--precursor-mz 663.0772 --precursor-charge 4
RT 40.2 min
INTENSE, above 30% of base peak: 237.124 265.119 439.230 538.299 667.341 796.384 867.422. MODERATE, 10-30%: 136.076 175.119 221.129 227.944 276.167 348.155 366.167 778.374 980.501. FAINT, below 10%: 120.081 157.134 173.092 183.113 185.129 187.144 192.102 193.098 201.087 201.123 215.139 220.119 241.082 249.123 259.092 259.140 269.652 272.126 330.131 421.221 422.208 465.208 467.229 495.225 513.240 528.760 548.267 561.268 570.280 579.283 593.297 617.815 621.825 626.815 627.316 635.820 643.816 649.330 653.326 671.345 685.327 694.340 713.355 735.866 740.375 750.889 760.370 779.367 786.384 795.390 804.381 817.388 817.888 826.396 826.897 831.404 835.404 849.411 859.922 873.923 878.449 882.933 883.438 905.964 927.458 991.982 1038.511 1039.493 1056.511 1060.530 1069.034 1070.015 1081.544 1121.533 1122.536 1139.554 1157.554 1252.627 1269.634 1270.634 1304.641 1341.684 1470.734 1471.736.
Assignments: 120.081 = F immonium | 136.076 = Y immonium | 157.134 = internal LA-CO | 173.092 = internal AE-CO | 175.119 = y1 | 185.129 = internal LA | 187.144 = internal TL-CO | 201.087 = internal AE | 215.139 = internal TL | 220.119 = y3 2+ | 221.129 = internal TF-CO | 237.124 = a2 | 241.082 = internal EE-H2O | 249.123 = internal TF | 259.092 = internal EE | 259.140 = y2-NH3 | 265.119 = b2 | 269.652 = y4 2+ | 276.167 = y2 | 330.131 = internal AEE | 348.155 = b3-H2O | 366.167 = b3 | 421.221 = y3-H2O | 422.208 = y3-NH3 | 439.230 = y3 | 465.208 = internal PTEH | 495.225 = b4-H2O | 513.240 = b4 | 538.299 = y4 | 649.330 = y5-H2O | 667.341 = y5 | 740.375 = internal PTEHKF | 778.374 = y6-H2O | 796.384 = y6 | 826.396 = b14-H2O 2+ | 826.897 = b14-H2O 2+ isotope | 835.404 = b14 2+ | 849.411 = y7-H2O | 867.422 = y7 | 882.933 = b15-H2O 2+ | 883.438 = b15-H2O 2+ isotope | 927.458 = b16 2+ | 980.501 = y8 | 991.982 = b17 2+ | 1069.034 = y18 2+ | 1081.544 = y9 | 1269.634 = y11
Best hit: TYTFPTEHKFQSTTLAEEVYTR [secure]
Modified residues: none; Elemental formula: C120H177N29O39; Monoisotopic mass: 2648.2758 Da; Precursor error: +1.5 ppm; Bonds covered: 13 of 21

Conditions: Species in the dataset: Mus musculus and Heterocephalus glaber. Tissue homogenized in RIPA, SDS-PAGE, gel bands (22-65 kDa) excised, reduced, alkylated, trypsin digested, StageTip cleanup; nanoLC C18 on Orbitrap Exploris 480 with FAIMS (-40/-60 V), DDA top 12. Sample details: extract: in-gel tryptic digest. Digest: trypsin. Acquisition: HCD on Orbitrap Exploris 480.